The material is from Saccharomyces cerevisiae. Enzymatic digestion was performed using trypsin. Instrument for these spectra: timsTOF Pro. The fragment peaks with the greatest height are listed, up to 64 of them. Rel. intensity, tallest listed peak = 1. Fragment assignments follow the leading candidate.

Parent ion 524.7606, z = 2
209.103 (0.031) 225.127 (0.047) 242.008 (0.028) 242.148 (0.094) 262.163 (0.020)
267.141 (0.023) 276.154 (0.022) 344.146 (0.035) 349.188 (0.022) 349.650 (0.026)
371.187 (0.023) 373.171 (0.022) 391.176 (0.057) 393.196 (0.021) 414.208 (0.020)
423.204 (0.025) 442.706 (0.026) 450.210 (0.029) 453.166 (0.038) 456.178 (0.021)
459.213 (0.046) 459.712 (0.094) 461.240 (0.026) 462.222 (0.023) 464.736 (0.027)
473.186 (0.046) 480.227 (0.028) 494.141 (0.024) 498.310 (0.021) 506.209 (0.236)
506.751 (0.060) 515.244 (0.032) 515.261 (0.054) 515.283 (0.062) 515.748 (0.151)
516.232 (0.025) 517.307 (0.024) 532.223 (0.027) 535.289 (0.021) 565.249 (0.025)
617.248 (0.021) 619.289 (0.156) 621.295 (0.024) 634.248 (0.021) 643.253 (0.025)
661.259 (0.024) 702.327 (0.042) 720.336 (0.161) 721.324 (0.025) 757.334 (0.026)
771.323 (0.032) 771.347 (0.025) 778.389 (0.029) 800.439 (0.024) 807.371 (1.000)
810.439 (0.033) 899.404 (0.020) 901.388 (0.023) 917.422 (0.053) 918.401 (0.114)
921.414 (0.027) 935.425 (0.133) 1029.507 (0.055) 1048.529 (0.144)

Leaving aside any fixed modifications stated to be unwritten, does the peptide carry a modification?
No, none.

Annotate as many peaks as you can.
- 242.148: b(2)
- 276.154: y(2)
- 344.146: internal-LDD
- 373.171: y(3)-H2O
- 391.176: y(3)
- 459.213: y(8)-H2O++
- 473.186: internal-LDDE
- 506.209: y(4)
- 515.748: p-H2O++
- 619.289: y(5)
- 702.327: y(6)-H2O
- 720.336: y(6)
- 807.371: y(7)
- 917.422: y(8)-H2O
- 918.401: y(8)-NH3
- 935.425: y(8)

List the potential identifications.
LQSTLDDEK
Match confidence: 0.99
Not ruled out: none found

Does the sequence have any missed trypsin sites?
None present.

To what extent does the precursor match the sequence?
The m/z calculates to 524.7615, so the error is -1.7 ppm.

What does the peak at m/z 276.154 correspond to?
The m/z 276.154 peak is y(2), meaning the last 2 residues (EK), charge 1+.